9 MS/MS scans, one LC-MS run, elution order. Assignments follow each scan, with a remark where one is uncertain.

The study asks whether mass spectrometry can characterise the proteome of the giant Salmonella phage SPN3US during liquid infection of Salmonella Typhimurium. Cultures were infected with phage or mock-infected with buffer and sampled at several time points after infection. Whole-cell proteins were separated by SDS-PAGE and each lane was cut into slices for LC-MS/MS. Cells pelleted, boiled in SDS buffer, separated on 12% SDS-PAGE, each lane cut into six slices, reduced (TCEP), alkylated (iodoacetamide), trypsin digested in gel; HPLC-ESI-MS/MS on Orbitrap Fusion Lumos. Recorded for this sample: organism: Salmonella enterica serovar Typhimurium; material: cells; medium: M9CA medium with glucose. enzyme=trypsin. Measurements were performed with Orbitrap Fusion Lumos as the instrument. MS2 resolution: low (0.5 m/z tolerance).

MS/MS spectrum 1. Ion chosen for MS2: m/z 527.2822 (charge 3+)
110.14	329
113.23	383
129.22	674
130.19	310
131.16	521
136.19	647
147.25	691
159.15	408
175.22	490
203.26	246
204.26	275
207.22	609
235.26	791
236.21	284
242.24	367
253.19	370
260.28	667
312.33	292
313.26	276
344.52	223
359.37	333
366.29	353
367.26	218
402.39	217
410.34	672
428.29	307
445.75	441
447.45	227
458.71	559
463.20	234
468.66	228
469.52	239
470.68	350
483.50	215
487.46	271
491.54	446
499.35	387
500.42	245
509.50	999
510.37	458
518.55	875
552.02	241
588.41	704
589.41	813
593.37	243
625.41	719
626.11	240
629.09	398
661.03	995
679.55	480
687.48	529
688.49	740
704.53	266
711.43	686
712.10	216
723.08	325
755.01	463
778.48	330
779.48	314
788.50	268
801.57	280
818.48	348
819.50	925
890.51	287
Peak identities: 147.25 y1; 359.37 y3; 687.48 y6; 344.52 y6++; 788.50 y7; 487.46 y8++; 552.02 y9++; 625.41 y10++; 711.43 y12++; 755.01 y13++; 159.15 b2; 447.45 b8++; 129.22 y1-H2O; 131.16 a2; 242.24 y2-H2O or b3-H2O; 260.28 y2 or b3; 661.03 y11++ or b12++
Assignment: ASTAM(+15.99)EK(+57.02)TNTIVLK (prob. 75%); or none of these (prob. 25%)

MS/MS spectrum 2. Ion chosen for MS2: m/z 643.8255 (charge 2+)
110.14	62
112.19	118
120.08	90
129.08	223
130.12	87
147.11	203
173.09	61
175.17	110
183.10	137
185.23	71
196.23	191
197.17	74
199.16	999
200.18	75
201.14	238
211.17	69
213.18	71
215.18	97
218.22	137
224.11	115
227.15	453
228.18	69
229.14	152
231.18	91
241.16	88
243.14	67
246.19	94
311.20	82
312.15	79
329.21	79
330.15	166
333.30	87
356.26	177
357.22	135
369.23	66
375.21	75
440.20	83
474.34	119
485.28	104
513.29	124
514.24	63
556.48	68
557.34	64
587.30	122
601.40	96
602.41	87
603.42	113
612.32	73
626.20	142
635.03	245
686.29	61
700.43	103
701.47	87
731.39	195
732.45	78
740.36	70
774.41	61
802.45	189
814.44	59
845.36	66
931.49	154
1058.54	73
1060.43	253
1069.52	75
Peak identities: 147.11 y1; 246.19 y2; 375.21 y3; 474.34 y4; 603.42 y5; 731.39 y7; 802.45 y8; 931.49 y9; 1060.43 y10; 587.30 y11++; 227.15 b2; 356.26 b3; 485.28 b4; 129.08 y1-H2O; 229.14 y2-NH3; 199.16 a2; 635.03 p-H2O++; 732.45 y7 M+1
Assignment: (+42.01)-ALEEAGAEVEVK (prob. 85%); or none of these (prob. 15%)
Mods: acetylation on the N-terminus
Molecular formula: C55H91N13O22

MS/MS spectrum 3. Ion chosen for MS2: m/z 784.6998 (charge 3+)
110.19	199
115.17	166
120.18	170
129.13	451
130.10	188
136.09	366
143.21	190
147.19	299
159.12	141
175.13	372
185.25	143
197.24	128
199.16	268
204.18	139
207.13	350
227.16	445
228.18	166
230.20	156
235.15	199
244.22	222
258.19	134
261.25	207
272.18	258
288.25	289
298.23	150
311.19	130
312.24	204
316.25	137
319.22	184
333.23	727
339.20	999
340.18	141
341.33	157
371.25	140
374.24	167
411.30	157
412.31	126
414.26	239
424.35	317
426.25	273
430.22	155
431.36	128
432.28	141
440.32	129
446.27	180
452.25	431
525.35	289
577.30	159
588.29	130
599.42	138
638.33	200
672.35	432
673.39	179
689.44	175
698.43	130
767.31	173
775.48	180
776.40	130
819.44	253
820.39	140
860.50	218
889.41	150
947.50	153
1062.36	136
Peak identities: 175.13 y1; 312.24 y2; 426.25 y3; 525.35 y4; 672.35 y5; 819.44 y6; 947.50 y7; 143.21 b2; 230.20 b3; 430.22 b5; 767.31 b15++; 115.17 a2; 110.19 imm H; 120.18 imm F; 673.39 y5 M+1; 820.39 y6 M+1
Assignment: AASEAVKEAANSC(+57.02)DQFFVNHR selected as M+1 (prob. 99%)
Mods: carbamidomethylation on C13
Molecular formula: C99H151N31O34S

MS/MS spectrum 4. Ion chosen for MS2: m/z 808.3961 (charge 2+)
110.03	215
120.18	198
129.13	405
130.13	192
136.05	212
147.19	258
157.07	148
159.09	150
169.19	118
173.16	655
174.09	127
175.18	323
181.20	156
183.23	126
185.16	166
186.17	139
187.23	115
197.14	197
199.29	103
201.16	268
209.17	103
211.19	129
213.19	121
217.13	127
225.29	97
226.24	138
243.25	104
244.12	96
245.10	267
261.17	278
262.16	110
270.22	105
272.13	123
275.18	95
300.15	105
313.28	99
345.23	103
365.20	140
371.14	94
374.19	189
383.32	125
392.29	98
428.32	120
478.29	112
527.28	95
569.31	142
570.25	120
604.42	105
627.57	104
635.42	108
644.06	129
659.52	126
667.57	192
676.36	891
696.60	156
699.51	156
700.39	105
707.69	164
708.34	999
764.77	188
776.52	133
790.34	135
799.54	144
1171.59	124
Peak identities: 147.19 y1; 185.16 b2; 300.15 b3; 371.14 b4; 428.32 b5; 527.28 b6; 129.13 y1-H2O; 217.13 y2-NH3; 345.23 y3-H2O; 1171.59 y11-NH3; 157.07 a2; 272.13 a3; 799.54 p-H2O++
Assignment: SPN(+0.98)AGVDQALDALESK (prob. 50%); or none of these (prob. 50%)

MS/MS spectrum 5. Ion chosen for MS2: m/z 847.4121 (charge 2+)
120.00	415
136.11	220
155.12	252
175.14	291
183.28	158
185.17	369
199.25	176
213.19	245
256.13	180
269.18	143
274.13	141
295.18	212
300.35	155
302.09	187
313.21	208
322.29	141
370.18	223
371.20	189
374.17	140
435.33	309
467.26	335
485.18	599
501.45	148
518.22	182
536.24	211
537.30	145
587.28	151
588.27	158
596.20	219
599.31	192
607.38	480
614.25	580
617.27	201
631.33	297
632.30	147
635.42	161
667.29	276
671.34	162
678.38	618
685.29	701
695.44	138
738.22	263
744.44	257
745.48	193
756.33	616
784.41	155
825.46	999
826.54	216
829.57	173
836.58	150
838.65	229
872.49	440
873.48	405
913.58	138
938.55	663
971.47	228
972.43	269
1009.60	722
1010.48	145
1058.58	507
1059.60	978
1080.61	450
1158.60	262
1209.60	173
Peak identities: 175.14 y1; 322.29 y2; 435.33 y3; 607.38 y5; 678.38 y6; 825.46 y7; 938.55 y8; 1009.60 y9; 1080.61 y10; 1209.60 y11; 155.12 b2; 256.13 b3; 313.21 b4; 370.18 b5; 485.18 b6; 614.25 b7; 685.29 b8; 756.33 b9; 295.18 b4-H2O; 467.26 b6-H2O; 596.20 b7-H2O; 667.29 b8-H2O; 838.65 p-H2O++; 120.00 imm F; 826.54 y7 M+1; 1010.48 y9 M+1
Assignment: (+26.02)-AGTGGDEAALFAGDLFR (prob. 85%); or none of these (prob. 15%)
Mods: an acetaldehyde adduct on the N-terminus

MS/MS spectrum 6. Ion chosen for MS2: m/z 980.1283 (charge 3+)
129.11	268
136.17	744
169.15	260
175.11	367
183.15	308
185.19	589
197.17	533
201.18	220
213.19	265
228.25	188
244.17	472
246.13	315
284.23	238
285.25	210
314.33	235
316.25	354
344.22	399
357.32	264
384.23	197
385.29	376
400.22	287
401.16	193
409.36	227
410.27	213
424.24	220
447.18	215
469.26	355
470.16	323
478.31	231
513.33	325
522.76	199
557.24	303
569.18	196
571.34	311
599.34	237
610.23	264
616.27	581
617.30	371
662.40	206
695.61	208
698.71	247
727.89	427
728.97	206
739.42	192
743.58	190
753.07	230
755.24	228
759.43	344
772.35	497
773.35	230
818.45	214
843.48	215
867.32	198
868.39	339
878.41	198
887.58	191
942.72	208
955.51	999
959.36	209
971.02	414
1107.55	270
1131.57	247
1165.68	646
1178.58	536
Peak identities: 175.11 y1; 385.29 y3; 557.24 y5; 759.43 y7; 955.51 y9; 478.31 y9++; 1165.68 y11; 772.35 y14++; 400.22 b3; 513.33 b4; 610.23 b5; 959.36 b8; 887.58 b14++; 843.48 y15-H2O++; 878.41 b14-H2O++; 136.17 imm Y
Assignment: FHDIPGM(+31.99)EYLC(+57.02)YSQPLPVSDATPLR (prob. 85%); or none of these (prob. 15%)
Mods: dioxidation on M7 and carbamidomethylation on C11
Molecular formula: C131H196N32O41S2

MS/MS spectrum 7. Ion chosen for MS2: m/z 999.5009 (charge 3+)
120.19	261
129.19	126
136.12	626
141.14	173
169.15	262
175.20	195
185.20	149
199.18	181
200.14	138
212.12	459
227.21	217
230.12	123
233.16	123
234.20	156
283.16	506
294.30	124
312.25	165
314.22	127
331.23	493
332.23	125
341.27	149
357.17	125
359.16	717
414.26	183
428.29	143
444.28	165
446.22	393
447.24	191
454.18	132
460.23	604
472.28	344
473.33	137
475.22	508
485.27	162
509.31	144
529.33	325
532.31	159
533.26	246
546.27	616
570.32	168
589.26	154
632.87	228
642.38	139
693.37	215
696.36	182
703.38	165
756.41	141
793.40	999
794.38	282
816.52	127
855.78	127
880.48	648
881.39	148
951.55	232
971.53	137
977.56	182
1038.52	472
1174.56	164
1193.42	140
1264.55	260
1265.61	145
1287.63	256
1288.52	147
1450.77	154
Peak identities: 175.20 y1; 446.22 y4; 533.26 y5; 696.36 y6; 793.40 y7; 880.48 y8; 951.55 y9; 1038.52 y10; 1264.55 y12; 632.87 y12++; 855.78 y16++; 141.14 b2; 212.12 b3; 359.16 b4; 472.28 b5; 529.33 b6; 642.38 b7; 756.41 b8; 1174.56 b12; 1287.63 b13; 1450.77 b14; 428.29 y4-H2O; 341.27 b4-H2O; 454.18 b5-H2O; 444.28 a5; 331.23 y3-H2O or a4; 120.19 imm F; 136.12 imm Y; 473.33 b5 M+1; 794.38 y7 M+1; 881.39 y8 M+1; 1265.61 y12 M+1; 1288.52 b13 M+1
Assignment: (+26.02)-GGAFIGLNPIHALYPANPESASPYSPSSR (prob. 85%); or none of these (prob. 15%)
Mods: an acetaldehyde adduct on the N-terminus

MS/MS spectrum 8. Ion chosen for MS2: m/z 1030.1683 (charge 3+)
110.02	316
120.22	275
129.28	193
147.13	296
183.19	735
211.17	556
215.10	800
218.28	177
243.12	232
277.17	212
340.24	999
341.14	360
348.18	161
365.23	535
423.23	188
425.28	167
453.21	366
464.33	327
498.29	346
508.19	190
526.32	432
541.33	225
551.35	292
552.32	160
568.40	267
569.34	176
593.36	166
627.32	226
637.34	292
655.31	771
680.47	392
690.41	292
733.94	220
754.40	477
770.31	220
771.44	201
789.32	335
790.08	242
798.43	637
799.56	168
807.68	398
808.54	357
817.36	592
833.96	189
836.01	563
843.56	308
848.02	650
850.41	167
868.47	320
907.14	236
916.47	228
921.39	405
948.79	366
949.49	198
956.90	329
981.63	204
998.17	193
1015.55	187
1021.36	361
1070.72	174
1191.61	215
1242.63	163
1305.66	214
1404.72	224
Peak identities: 147.13 y1; 423.23 y3; 551.35 y4; 850.41 y7; 807.68 y14++; 916.47 y24+++; 948.79 y25+++; 243.12 b2; 340.24 b3; 453.21 b4; 833.96 y15-H2O++; 215.10 a2; 425.28 a4; 110.02 imm H; 120.22 imm F
Assignment: EIPLELDSDLFEAPGDDLHEALDKFEK selected as M+3 (prob. 85%); or none of these (prob. 15%)
Mods: none
Molecular formula: C138H209N31O49

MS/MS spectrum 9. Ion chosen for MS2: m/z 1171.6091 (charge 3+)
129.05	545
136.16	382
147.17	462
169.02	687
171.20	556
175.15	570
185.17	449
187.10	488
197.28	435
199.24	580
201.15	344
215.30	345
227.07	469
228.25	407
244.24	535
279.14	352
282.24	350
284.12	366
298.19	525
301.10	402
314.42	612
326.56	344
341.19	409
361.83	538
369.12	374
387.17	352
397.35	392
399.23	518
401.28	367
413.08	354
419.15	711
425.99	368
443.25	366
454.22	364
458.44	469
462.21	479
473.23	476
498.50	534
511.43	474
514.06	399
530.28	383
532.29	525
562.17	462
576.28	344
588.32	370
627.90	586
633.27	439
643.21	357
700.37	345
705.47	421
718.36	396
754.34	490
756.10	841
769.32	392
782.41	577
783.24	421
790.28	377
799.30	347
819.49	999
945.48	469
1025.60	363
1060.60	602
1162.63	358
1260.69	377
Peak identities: 147.17 y1; 419.15 y5; 532.29 y6; 633.27 y7; 819.49 y9; 1060.60 y11; 1260.69 y13; 171.20 b2; 754.34 b7; 705.47 b14++; 756.10 b15++; 129.05 y1-H2O
Assignment: GIM(+15.99)LDHATGIVVGETAVIEDDVSILQSVTLGGTGK selected as M+1 (prob. 90%)
Mods: oxidation on M3
Molecular formula: C151H255N39O54S